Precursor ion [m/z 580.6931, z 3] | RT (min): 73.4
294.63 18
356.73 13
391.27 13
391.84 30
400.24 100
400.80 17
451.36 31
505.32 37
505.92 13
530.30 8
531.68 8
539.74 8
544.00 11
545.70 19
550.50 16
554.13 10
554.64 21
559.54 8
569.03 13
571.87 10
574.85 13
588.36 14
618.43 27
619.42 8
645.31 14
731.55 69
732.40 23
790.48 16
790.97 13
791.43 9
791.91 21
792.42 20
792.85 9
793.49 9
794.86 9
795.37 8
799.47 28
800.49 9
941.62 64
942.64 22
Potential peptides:
- [+304.2071]-ELALPLPNHK[+304.2071] (0.99)
Formula: C68[13C]14H136N16[15N]4O20
Precursor error: -0.9 ppm
Matched intensity: 58%
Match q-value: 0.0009
Residues whose order the peaks leave open: E1-A3, P5-L6, P7-N8
Explained peaks:
400.24 y4^2+
731.55 b4
941.62 b6
505.32 y6^2+
451.36 y1
799.47 y4
618.43 b3
732.40 b4 iso1
942.64 b6 iso1
645.31 b9^2+
588.36 y2
574.85 precursor-H2O^3+
800.49 y4 iso1
619.42 b3 iso1
530.30 b2-NH3

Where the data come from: The sample analysed here came from Streptomyces formicae. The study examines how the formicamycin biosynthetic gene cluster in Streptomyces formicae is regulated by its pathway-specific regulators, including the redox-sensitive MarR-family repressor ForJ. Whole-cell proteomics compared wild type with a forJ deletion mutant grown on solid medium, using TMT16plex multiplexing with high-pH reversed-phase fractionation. Conditions of this sample: material: whole-cell biomass; medium: SFM agar; time: 5 days growth. For digestion, trypsin was used. Fragmentation: CID; instrument: Orbitrap Eclipse. Fragment masses are of low resolution, good to about 0.5 m/z.